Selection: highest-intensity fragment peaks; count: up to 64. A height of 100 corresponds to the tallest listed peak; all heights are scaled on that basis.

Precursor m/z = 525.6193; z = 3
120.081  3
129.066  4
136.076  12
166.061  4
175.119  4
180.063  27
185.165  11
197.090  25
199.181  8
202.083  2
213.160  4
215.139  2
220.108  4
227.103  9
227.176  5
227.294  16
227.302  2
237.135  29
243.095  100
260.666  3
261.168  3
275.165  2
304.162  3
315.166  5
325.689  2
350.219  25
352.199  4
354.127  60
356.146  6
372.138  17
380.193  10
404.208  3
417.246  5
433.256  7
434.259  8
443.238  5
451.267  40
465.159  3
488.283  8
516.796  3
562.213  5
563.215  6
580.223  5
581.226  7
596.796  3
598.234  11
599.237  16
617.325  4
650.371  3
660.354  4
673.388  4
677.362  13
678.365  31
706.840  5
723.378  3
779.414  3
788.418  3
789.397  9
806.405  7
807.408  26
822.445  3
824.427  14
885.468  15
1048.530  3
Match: LVNSLYPDGSK(cm)PVK
Assignment confidence: doubtful, 30%
Alternative assignments: LVNSLYPDGSKPVK(cm) [doubtful, 5%]
Localization is not certain.
Observed mass: 1573.836 Da
Peaks accounted for (first sequence): y8 = 885.468, Y immonium = 136.076, a2 = 185.165, y8++ = 443.238, b2 = 213.160, y6 = 673.388, y9 = 1048.530, y7 = 788.418

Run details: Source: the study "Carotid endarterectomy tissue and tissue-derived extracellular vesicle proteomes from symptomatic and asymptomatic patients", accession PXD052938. The biological material was derived from Homo sapiens. Cleavage enzyme: trypsin. Fragmentation: HCD; instrument: Orbitrap Exploris 480.